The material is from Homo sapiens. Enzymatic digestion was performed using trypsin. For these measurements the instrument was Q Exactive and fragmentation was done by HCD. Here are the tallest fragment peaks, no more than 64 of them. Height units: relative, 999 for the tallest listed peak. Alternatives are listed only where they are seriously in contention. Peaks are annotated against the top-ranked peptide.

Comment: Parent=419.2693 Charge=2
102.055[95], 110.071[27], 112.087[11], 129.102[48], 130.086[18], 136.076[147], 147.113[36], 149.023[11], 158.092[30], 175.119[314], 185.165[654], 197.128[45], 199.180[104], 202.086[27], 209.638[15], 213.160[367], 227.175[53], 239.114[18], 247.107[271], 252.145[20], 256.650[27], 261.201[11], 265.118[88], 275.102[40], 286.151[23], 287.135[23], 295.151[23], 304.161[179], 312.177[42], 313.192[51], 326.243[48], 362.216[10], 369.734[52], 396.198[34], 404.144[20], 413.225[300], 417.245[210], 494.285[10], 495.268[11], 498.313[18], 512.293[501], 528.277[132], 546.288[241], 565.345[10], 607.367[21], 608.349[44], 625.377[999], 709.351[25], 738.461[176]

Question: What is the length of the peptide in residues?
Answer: Residue count: 7.

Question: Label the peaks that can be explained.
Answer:
m/z 175.12: y1 +R
m/z 312.18: y2 +H
m/z 413.23: y3 +T
m/z 512.29: y4 +V
m/z 256.65: y4++
m/z 625.38: y5 +L
m/z 313.19: y5++
m/z 738.46: y6 +L
m/z 369.73: y6++
m/z 213.16: b2 +VL
m/z 326.24: b3 +L
m/z 158.09: y1-NH3
m/z 295.15: y2-NH3
m/z 396.20: y3-NH3
m/z 494.29: y4-H2O
m/z 495.27: y4-NH3
m/z 607.37: y5-H2O
m/z 608.35: y5-NH3
m/z 185.17: a2
m/z 199.18: int. LL-CO
m/z 227.18: int. LL
m/z 239.11: int. TH
m/z 110.07: Imm-H
m/z 112.09: Imm-R-NH3

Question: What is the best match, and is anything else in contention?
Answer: {"VLLVTHR": "confident, 99%"}

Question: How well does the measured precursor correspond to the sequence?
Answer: Taking 419.2689 as the calculated m/z, the error equals +1.0 ppm.

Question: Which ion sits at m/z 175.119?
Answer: The ion y1 accounts for m/z 175.119: the last residue (R), charge 1+.

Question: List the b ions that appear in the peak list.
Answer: b2 and b3.